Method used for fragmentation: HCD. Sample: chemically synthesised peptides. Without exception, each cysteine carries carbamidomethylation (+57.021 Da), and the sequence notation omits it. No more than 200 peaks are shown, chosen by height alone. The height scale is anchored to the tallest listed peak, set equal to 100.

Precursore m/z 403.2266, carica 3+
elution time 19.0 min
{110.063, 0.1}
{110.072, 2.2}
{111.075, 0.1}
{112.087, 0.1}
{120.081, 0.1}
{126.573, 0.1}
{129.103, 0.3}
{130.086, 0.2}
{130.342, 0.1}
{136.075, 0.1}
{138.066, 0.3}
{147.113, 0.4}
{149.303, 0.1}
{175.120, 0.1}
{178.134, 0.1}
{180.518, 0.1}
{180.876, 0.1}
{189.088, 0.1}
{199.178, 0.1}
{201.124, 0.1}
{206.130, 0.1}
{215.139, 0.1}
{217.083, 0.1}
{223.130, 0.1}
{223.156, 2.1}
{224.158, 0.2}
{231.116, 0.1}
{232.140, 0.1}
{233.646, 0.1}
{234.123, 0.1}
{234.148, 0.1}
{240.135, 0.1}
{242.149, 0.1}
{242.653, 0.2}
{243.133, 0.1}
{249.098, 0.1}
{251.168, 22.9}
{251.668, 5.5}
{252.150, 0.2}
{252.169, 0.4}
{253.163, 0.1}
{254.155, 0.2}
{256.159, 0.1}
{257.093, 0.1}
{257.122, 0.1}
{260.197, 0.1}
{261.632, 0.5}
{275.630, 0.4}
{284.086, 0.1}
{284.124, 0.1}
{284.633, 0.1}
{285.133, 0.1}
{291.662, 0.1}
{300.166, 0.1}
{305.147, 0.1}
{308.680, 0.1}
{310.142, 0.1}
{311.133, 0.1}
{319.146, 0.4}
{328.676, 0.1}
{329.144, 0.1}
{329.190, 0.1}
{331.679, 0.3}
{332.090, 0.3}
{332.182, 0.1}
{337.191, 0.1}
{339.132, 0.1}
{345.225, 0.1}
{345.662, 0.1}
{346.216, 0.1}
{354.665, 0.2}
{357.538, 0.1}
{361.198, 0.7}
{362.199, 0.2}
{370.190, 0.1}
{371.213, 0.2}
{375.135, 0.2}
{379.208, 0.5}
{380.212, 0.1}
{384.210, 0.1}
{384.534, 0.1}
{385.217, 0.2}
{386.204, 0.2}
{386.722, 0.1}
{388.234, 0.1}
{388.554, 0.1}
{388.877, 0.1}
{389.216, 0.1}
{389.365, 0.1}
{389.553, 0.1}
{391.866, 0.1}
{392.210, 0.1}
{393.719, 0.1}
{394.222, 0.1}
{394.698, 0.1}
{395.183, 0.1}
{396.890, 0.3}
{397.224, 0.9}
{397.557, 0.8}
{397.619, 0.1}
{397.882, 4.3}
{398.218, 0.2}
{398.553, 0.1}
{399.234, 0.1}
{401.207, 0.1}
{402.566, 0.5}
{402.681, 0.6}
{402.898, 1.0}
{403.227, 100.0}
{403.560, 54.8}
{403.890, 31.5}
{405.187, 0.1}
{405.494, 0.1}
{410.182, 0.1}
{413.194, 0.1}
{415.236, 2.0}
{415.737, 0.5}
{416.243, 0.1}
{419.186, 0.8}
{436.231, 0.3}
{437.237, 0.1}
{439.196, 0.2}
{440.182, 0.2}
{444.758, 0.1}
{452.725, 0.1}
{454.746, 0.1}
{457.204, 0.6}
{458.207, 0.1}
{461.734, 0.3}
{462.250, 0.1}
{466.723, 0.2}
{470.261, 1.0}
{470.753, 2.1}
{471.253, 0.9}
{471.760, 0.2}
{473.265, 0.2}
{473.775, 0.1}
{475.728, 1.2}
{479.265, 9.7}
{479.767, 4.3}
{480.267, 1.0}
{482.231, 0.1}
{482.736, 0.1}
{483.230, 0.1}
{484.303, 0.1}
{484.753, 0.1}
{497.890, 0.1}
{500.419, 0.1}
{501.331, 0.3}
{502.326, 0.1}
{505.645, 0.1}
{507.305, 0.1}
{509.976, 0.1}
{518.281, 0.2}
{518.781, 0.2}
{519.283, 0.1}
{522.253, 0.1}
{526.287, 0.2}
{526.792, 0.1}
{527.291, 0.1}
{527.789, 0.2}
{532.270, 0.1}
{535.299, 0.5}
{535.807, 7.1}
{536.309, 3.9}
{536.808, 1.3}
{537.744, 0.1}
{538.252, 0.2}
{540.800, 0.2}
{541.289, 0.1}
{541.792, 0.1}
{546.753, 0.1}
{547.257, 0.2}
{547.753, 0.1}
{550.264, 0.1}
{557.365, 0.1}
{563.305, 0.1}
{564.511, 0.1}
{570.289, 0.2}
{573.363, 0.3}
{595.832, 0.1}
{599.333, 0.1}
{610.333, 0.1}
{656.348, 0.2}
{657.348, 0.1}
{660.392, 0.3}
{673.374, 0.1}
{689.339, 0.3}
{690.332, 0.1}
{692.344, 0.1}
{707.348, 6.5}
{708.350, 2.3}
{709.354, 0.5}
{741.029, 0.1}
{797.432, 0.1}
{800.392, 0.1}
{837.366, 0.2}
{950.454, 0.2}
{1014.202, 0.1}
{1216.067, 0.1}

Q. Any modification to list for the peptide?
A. Nope.

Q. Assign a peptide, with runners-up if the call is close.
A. HLQGVGDLRGR, probability 0.99

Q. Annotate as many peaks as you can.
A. immonium H 110.072, immonium H iso1 111.075, immonium R-NH3 112.087, y(1) 175.120, a(2) 223.156, a(2) iso1 224.158, y(2) 232.140, internal-LQ 242.149, y(4)-NH3²⁺ 242.653, y(4)²⁺ 251.168, y(4)²⁺ iso1 251.668, y(4)²⁺ iso2 252.169, y(5)-NH3²⁺ 300.166, y(5)²⁺ 308.680, y(6)-NH3²⁺ 328.676, internal-GVGD 329.144, y(6)²⁺ 337.191, b(7)-NH3²⁺ 345.662, b(3)-H2O 361.198, b(3)-H2O iso1 362.199, y(3)-NH3 371.213, b(3) 379.208, b(3) iso1 380.212, internal-DLR 385.217, y(7)²⁺ 386.722, precursor-H2O³⁺ 397.224, precursor-H2O³⁺ iso1 397.557, precursor³⁺ 403.227, precursor³⁺ iso1 403.560, y(8)²⁺ 415.236, y(8)²⁺ iso1 415.737, y(8)²⁺ iso2 416.243, b(4) 436.231, b(4) iso1 437.237, y(9)-H2O²⁺ 470.261, y(9)-NH3²⁺ 470.753, y(9)-NH3²⁺ iso1 471.253, y(9)-NH3²⁺ iso2 471.760, y(9)²⁺ 479.265, y(9)²⁺ iso1 479.767, y(9)²⁺ iso2 480.267, y(4)-NH3 484.303, y(4) 501.331, a(5) 507.305, b(5) 535.299, y(10)²⁺ 535.807, y(10)²⁺ iso1 536.309, y(10)²⁺ iso2 536.808, y(5)-NH3 599.333, y(6)-NH3 656.348, y(6)-NH3 iso1 657.348, y(6) 673.374, b(7)-H2O 689.339, b(7) 707.348, b(7) iso1 708.350, b(7) iso2 709.354

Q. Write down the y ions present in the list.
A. y1, y2, y4, y5, y6, y7, y8, y9 and y10.

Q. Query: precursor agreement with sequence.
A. The theoretical value, m/z 403.2267, yields a relative error of -0.2 ppm.

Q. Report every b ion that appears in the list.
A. b3, b4, b5 and b7.